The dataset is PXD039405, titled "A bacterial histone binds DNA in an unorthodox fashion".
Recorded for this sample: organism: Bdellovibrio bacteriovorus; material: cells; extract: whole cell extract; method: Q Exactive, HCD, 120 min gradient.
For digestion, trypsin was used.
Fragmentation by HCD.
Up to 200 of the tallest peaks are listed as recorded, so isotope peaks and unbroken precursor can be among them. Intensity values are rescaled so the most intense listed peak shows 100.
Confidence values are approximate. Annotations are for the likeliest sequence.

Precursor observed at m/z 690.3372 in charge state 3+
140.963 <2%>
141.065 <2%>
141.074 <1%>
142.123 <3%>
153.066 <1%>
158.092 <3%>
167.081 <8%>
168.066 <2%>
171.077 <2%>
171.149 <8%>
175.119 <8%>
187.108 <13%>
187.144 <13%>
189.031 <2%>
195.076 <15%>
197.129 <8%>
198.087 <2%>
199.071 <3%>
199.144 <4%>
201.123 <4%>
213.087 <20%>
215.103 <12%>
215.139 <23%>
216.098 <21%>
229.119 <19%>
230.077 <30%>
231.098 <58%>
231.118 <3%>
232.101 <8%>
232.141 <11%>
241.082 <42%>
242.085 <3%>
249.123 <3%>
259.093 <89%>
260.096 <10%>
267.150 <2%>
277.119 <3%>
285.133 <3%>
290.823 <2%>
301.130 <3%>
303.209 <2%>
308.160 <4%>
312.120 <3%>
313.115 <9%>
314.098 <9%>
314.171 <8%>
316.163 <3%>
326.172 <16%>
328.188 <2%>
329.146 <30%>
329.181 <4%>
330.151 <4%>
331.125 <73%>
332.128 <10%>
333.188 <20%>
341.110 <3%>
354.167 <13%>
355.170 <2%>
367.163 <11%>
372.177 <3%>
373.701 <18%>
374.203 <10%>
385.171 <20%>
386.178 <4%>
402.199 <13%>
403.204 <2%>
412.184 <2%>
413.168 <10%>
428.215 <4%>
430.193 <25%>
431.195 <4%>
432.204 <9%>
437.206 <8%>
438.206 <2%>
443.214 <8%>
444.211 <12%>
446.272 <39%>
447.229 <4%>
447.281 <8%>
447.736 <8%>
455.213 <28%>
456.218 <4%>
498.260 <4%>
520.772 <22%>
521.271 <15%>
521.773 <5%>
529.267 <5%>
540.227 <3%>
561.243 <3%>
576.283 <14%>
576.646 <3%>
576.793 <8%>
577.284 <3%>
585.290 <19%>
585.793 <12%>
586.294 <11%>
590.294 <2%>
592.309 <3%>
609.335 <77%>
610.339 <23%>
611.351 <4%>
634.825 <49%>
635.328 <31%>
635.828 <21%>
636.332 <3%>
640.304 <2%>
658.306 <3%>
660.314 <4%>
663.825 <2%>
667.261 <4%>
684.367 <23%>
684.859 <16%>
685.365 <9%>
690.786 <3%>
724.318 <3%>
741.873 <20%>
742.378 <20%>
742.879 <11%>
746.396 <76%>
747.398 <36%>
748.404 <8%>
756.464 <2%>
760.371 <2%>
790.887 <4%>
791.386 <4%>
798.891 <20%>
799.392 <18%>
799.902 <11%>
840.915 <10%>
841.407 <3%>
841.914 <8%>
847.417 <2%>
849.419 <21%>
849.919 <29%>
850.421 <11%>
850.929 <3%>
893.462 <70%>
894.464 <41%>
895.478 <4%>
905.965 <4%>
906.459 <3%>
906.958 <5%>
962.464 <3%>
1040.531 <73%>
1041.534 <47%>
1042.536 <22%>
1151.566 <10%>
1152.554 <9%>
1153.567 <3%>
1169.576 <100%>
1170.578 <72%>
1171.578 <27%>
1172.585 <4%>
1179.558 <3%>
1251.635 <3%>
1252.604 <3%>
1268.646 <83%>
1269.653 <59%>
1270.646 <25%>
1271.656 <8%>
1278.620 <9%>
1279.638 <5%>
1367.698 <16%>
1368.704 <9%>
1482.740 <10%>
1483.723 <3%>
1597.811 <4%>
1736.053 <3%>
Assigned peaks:
1169.576 → y9
259.093 → b2
1268.646 → y10
609.335 → y5
746.396 → y6
331.125 → TND internal
1040.531 → y8
1170.578 → y9 13C
893.462 → y7
1269.653 → y10 13C
231.098 → a2
634.825 → y10(2+)
1041.534 → y8 13C
241.082 → b2-18
894.464 → y7 13C
446.272 → y4
747.398 → y6 13C
635.328 → y10(2+) 13C
230.077 → ND internal
329.146 → NDV internal
849.919 → y14(2+) 13C
455.213 → b4-18
1171.578 → y9 13C2
1270.646 → y10 13C2
430.193 → TNDV internal
610.339 → y5 13C
215.139 → IT internal
520.772 → y8(2+)
1042.536 → y8 13C2
216.098 → TN internal
849.419 → y14(2+)
635.828 → y10(2+) 13C2
798.891 → y13(2+)
742.378 → y12(2+) 13C
333.188 → y3
741.873 → y12(2+)
585.290 → y9(2+)
229.119 → VE internal
799.392 → y13(2+) 13C
373.701 → y6(2+)
521.271 → y8(2+) 13C
576.283 → y9-18(2+)
187.108 → DV-28 internal
187.144 → IT-28 internal
354.167 → b3-18
215.103 → DV internal
585.793 → y9(2+) 13C
444.211 → ITND internal
586.294 → y9(2+) 13C2
850.421 → y14(2+) 13C2
232.141 → y2
742.879 → y12(2+) 13C2
1151.566 → y9-18
260.096 → b2 13C
374.203 → y6(2+) 13C
332.128 → TND internal 13C
1482.740 → y12
313.115 → TND-18 internal
1152.554 → y9-17
432.204 → FFH internal
197.129 → IT-18 internal
171.149 → VV-28 internal
748.404 → y6 13C2
1271.656 → y10 13C3
443.214 → DVVE internal
175.119 → y1
314.171 → DVV internal
232.101 → a2 13C
906.958 → y15(2+) 13C2
521.773 → y8(2+) 13C2
428.215 → NDVV internal
199.144 → VV internal
201.123 → VE-28 internal
1172.585 → y9 13C3
456.218 → b4-18 13C
330.151 → NDV internal 13C
329.181 → ITN internal
905.965 → y15(2+)
431.195 → TNDV internal 13C
242.085 → b2-18 13C
372.177 → b3
285.133 → FH internal
906.459 → y15(2+) 13C
1153.567 → y9-17 13C
561.243 → EFFH internal
301.130 → HY internal
316.163 → y3-17
249.123 → EF-28 internal
592.309 → y5-17
636.332 → y10(2+) 13C3
850.929 → y14(2+) 13C3
158.092 → y1-17
277.119 → EF internal
328.188 → VVE internal
355.170 → b3-18 13C
198.087 → TN-18 internal
Best candidate: EEITNDVVEFFHYLTGR
Confidence in the match: 99%
Molecular formula: C94H137N23O30
Calculated monoisotopic mass: 2067.9902 Da
Mass error: -0.2 ppm
Cleavages seen: 14 of 16
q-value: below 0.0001
Source protein: Polyphosphate kinase (ppk, A0A1Z3NAR5)
Precursor neutral mass: 2067.990 Da
Residues whose order the peaks leave open: D6-V7